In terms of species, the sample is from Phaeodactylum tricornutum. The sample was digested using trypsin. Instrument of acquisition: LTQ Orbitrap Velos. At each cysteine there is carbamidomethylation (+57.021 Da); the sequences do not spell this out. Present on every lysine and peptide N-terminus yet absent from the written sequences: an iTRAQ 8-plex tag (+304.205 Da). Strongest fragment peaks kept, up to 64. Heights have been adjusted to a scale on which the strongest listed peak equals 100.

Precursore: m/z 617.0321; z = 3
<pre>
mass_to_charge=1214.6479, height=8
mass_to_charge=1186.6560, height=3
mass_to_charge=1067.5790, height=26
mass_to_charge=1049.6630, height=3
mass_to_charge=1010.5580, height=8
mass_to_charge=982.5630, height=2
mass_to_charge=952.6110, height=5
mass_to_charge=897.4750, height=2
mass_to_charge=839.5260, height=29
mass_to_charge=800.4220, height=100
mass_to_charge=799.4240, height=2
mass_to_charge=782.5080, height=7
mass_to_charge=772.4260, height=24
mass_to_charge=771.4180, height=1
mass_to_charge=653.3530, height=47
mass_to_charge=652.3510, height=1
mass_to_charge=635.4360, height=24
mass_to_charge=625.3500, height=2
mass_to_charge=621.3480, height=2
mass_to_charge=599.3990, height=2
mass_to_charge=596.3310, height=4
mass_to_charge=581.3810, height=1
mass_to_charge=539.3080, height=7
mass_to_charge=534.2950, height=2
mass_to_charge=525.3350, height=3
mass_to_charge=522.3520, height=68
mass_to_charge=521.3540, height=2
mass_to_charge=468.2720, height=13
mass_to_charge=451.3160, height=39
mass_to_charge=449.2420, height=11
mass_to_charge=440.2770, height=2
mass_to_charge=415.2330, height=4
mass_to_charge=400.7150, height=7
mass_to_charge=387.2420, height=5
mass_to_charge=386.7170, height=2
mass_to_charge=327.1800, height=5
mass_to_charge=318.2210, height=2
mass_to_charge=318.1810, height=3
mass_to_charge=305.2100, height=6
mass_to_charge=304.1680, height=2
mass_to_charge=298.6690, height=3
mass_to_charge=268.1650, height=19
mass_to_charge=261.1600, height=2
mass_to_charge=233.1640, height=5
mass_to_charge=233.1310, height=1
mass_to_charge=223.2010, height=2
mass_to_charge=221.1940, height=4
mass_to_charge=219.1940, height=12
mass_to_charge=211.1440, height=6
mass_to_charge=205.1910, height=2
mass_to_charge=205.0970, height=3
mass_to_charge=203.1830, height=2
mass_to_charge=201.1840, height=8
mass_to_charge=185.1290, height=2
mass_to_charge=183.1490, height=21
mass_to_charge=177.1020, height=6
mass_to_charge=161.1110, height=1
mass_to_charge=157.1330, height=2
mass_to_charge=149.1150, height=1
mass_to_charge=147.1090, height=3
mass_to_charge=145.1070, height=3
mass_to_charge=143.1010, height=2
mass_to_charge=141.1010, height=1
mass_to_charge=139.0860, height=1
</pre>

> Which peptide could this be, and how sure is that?
YAGGFPIGFLAK
Chance of being right: 99%

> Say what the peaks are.
157.1330 (int. LA-CO); 177.1020 (int. GF-CO); 183.1490 (int. PI-CO); 185.1290 (int. LA); 205.0970 (int. GF); 211.1440 (int. PI); 233.1640 (int. FL-CO); 261.1600 (int. FL); 268.1650 (int. PIG); 305.2100 (cleaved tag); 318.1810 (int. IGF); 318.2210 (y3++); 415.2330 (int. GFPI); 440.2770 (a1+); 451.3160 (y1+); 468.2720 (b1+); 522.3520 (y2+); 525.3350 (y7++); 539.3080 (b2+); 596.3310 (b3+); 635.4360 (y3+); 653.3530 (b4+); 772.4260 (a5+); 782.5080 (y4+); 800.4220 (b5+); 839.5260 (y5+); 897.4750 (b6+); 952.6110 (y6+); 982.5630 (a7+); 1010.5580 (b7+); 1049.6630 (y7+); 1067.5790 (b8+); 1186.6560 (a9+); 1214.6479 (b9+)

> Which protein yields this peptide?
Transmembrane 9 superfamily member (PHATR_25752, B5Y536), residues 148 to 159.

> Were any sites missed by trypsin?
Missed sites: 0.

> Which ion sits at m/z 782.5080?
The ion y4+ gives the peak at m/z 782.5080; it corresponds to the last 4 residues (FLAK), charge 1+.